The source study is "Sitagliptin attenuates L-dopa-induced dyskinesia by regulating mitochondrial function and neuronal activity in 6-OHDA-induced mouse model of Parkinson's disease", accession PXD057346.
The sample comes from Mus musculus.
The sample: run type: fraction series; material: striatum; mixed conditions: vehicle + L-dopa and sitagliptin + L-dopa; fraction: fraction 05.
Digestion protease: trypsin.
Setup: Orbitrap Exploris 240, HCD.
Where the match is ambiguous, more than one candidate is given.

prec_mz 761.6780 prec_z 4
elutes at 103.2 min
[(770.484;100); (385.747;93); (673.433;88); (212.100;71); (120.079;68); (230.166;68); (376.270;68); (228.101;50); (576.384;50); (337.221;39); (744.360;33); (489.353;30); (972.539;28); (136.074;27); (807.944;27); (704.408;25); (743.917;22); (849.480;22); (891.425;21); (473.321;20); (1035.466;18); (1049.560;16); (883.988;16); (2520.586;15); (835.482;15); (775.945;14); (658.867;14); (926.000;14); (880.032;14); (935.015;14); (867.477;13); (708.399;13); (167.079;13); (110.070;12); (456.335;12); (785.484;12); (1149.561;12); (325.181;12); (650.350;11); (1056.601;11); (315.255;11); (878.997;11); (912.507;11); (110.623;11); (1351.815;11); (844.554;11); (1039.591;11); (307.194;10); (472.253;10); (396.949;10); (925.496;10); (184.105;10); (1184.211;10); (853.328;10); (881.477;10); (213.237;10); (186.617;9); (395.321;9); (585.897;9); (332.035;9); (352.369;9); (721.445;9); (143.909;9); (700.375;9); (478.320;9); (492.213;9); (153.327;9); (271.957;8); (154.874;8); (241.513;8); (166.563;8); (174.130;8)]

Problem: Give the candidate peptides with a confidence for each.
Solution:
1. (tmt)-LLTIDRDLM(ox)VAQFSTPNLPPSLK(tmt) | confident

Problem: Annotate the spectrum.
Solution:
120.079  F immonium
184.105  PN-CO internal
212.100  PN internal
230.166  intact tag
315.255  a1
325.181  PNL internal
337.221  y4^2
376.270  y1
385.747  y5^2
456.335  b2
489.353  y2
576.384  y3
650.350  b9-NH3^2
658.867  b9^2
673.433  y4
708.399  b10^2
743.917  b11^2
770.484  y5
785.484  b5
807.944  b12^2
881.477  b13^2
1039.591  b7-NH3
1056.601  b7

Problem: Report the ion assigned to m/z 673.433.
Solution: That peak, m/z 673.433, is y4: the last 4 residues (PSLK), charge 1+.

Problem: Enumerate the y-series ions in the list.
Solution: y1, y2, y3, y4 and y5.